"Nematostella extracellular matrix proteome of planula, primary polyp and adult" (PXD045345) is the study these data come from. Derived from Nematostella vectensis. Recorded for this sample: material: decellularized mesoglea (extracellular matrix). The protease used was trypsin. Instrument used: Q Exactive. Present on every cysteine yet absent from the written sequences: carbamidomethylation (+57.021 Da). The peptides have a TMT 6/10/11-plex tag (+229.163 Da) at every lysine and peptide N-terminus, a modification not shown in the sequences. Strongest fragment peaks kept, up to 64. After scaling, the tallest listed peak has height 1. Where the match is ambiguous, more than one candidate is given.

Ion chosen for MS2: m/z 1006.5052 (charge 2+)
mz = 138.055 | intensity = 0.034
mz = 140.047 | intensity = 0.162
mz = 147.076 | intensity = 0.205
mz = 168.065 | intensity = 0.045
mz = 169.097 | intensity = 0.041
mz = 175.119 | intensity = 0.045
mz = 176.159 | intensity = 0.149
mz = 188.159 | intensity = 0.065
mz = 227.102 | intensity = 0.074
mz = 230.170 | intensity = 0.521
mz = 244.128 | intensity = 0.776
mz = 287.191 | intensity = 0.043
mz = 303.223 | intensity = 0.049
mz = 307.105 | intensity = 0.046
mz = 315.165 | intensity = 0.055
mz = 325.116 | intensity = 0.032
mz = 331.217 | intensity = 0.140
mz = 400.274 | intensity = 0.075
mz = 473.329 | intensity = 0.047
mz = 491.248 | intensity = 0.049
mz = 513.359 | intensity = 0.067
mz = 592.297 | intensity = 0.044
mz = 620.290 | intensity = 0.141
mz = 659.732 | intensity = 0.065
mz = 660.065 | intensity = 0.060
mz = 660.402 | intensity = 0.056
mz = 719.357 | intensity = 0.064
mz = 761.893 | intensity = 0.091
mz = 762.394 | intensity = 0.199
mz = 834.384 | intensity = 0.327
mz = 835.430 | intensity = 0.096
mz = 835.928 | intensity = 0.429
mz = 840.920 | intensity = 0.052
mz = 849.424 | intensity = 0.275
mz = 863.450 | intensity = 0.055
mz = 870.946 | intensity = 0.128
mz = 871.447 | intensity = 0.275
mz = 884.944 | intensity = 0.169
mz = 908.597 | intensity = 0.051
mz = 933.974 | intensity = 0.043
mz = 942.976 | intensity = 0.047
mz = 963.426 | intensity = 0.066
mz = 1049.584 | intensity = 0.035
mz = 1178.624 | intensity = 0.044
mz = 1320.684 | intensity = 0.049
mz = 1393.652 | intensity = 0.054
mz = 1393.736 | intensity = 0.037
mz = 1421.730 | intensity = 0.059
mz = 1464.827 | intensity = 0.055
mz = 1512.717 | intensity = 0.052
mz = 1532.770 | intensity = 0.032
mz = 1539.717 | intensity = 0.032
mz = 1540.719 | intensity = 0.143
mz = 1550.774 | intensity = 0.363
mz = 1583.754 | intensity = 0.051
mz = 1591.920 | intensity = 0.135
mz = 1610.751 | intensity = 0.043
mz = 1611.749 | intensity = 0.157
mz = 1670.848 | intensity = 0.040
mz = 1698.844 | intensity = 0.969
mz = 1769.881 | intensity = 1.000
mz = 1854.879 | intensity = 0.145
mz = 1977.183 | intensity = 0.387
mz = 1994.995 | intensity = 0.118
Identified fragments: 147.076 [y1 +Q] | 244.128 [y2 +P] | 315.165 [y3 +A] | 1049.584 [y7] | 1178.624 [y8 +E] | 331.217 [b1 +T] | 491.248 [b2 +C] | 620.290 [b3 +E] | 719.357 [b4 +V] | 834.384 [b5 +D] | 963.426 [b6 +E] | 1320.684 [b7 +K] | 1421.730 [b8 +T] | 1550.774 [b9 +E] | 849.424 [b10++ +F] | 884.944 [b11++ +A] | 227.102 [y2-NH3] | 1532.770 [b9-H2O] | 303.223 [a1] | 592.297 [a3] | 1393.736 [a8] | 230.170 [whole tag]
Rank 1: TCEVDEKTEFAPQ
Assignment confidence: 0.99
Modifications: only the fixed ones
Formula: C81[13C]8H140N18[15N]2O30S
Mass error: -0.8 ppm
Cleavages seen: 12 of 12
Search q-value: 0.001
Source protein: Uncharacterized protein (NEMVEDRAFT_v1g243450, A7S7W7)
Measured neutral mass: 2010.996 Da
Cleavage: one end was not made by the enzyme
Order not fixed by the main ion series: none